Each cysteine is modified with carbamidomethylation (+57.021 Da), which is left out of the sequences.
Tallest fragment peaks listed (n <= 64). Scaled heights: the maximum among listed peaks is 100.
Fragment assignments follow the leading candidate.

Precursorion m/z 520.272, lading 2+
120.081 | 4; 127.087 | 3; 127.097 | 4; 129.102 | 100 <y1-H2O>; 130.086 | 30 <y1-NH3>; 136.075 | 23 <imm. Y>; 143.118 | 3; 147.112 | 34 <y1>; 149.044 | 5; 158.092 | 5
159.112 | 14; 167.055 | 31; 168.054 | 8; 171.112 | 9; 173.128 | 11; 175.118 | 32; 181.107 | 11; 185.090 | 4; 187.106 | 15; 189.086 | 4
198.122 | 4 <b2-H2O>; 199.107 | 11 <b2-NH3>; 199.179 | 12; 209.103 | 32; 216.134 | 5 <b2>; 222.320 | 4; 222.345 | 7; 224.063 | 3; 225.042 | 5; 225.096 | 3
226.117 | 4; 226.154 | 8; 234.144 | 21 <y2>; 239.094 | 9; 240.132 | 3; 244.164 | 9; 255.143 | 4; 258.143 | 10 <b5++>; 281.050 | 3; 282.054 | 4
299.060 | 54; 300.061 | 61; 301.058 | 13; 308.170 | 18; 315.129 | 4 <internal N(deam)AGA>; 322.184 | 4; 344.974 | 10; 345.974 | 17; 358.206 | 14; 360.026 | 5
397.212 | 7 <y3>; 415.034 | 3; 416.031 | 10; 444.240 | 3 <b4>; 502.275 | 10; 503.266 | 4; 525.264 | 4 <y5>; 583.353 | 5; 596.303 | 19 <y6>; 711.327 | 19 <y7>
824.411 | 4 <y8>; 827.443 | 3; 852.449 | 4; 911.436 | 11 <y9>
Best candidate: KSLN(deam)AGAYSK, very strong
Calculated monoisotopic mass: 1038.5346 Da | Share of listed intensity explained: 38% | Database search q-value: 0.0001 | Taxon: Mus musculus | Measured neutral mass: 1038.529 Da | Order taken from the database: G6-A7

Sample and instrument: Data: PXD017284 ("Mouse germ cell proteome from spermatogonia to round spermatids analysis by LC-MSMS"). Sample from Mus musculus. Sample details: material: male germ cells; fraction: fraction 2. Peptides were generated by digestion with trypsin. Spectra were acquired by HCD fragmentation; the instrument was Q Exactive HF.